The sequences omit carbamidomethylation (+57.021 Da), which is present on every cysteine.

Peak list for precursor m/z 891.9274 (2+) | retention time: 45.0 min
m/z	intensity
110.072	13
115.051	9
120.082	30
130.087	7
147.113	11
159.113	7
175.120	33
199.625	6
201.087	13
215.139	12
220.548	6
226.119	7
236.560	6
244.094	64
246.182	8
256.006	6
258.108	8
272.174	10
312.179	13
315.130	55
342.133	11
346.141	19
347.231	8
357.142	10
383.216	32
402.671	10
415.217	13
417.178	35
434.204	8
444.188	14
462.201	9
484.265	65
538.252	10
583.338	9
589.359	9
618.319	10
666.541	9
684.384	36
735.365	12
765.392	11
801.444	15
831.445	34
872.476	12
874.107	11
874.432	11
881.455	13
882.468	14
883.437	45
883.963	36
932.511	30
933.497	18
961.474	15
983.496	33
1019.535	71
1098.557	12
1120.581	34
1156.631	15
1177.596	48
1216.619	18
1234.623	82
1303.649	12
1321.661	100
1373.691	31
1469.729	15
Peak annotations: 110.07 = immonium H, 115.05 = b2, 120.08 = immonium F, 175.12 = y1, 201.09 = EA internal, 244.09 = b3, 258.11 = GEA internal, 312.18 = y2, 315.13 = b4, 383.22 = y3, 434.20 = a5, 444.19 = b5-18, 462.20 = b5, 484.27 = y4, 583.34 = y5, 684.38 = y6, 831.45 = y7, 932.51 = y8, 1019.54 = y9, 1120.58 = y10, 1177.60 = y11, 1216.62 = y12-18, 1234.62 = y12, 1303.65 = y13-18, 1321.66 = y13
Matches:
1) GGEAFSGGTSTFTVTAHR, very high
Mods: none
Calculated mass: 1781.8333 Da
Mass error: +3.9 ppm
Matched intensity: 60%
Bonds covered: 16 of 17
From protein: Transmembrane protein 25 (TMEM25, Q86YD3)
Order taken from the database: none

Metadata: Taxon: Homo sapiens. Dissociation method: HCD.